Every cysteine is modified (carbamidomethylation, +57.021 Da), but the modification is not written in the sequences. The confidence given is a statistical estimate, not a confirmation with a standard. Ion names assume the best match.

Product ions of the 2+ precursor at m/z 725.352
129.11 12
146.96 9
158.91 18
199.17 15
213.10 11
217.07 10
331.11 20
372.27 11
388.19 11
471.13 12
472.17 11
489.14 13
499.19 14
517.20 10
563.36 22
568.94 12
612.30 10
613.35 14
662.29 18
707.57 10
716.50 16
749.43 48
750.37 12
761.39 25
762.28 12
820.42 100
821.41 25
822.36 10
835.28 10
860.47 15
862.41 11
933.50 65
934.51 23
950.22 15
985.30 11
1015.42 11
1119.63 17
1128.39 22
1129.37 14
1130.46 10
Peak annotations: 563.36 [y5] | 662.29 [y6 +V] | 749.43 [y7 +S] | 820.42 [y8 +A] | 933.50 [y9 +L] | 1119.63 [y10 +W] | 217.07 [b2 +ES] | 331.11 [b3 +N] | 517.20 [b4 +W] | 199.17 [b2-H2O] | 499.19 [b4-H2O] | 612.30 [b5-H2O] | 613.35 [b5-NH3] | 489.14 [a4] | 716.50 [p-H2O++] | 750.37 [y7 iso1] | 821.41 [y8 iso1] | 934.51 [y9 iso1]
Candidate: ESNWLASVTTEGR (confidence 99%)
Mods: none
Calculated mass: 1448.6896 Da
Intensity explained: 62%
Cleavages seen: 7 of 12
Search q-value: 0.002
Neutral mass: 1448.689 Da
Order not fixed by the main ion series: E1-S2, T9-R13

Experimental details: The enzyme used for digestion was trypsin. The peptide ions were fragmented by HCD; the mass spectrometer was Orbitrap Fusion. Fragment masses are of low resolution, good to about 0.5 m/z.